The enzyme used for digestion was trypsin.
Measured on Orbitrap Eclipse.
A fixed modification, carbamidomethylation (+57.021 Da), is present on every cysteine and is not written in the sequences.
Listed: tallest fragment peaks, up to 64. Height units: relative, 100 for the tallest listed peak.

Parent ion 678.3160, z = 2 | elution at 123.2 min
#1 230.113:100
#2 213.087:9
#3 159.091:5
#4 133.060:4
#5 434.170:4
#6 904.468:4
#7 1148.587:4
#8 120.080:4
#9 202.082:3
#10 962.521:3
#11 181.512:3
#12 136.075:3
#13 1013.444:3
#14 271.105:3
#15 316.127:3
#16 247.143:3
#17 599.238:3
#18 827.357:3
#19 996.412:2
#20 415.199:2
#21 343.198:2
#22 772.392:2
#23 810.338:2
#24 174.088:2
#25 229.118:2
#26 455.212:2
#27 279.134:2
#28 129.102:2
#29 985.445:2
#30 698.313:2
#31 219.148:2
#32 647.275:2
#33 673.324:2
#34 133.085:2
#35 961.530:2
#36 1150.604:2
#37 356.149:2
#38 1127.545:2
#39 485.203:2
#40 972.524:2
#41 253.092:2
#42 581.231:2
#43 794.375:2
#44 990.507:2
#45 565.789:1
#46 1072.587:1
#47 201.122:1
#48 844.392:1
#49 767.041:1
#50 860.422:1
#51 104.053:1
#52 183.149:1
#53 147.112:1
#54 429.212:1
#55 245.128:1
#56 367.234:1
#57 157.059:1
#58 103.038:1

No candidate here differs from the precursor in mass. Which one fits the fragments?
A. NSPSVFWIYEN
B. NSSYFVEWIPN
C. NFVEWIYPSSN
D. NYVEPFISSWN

Selected: B, NSSYFVEWIPN. Matching the b and y ions to the spectrum gives 2 for A, 9 for B, 1 for C and 1 for D.

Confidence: confident, 99%
Peak labels: 120.080: F immonium, 133.060: y1+, 136.075: Y immonium, 159.091: W immonium, 174.088: a2+, 201.122: internal-VE-CO, 202.082: b2+, 213.087: y2-NH3+, 219.148: internal-FV-CO, 229.118: internal-VE, 230.113: y2+, 247.143: internal-FV, 271.105: b3-H2O+, 316.127: internal-EW, 343.198: y3+, 415.199: internal-VEW, 429.212: internal-EWI, 434.170: b4-H2O+, 485.203: internal-SSYF, 581.231: b5-H2O+, 599.238: b5+, 698.313: b6+, 810.338: b7-NH3+, 827.357: b7+, 904.468: y7+, 985.445: a8+, 996.412: b8-NH3+, 1013.444: b8+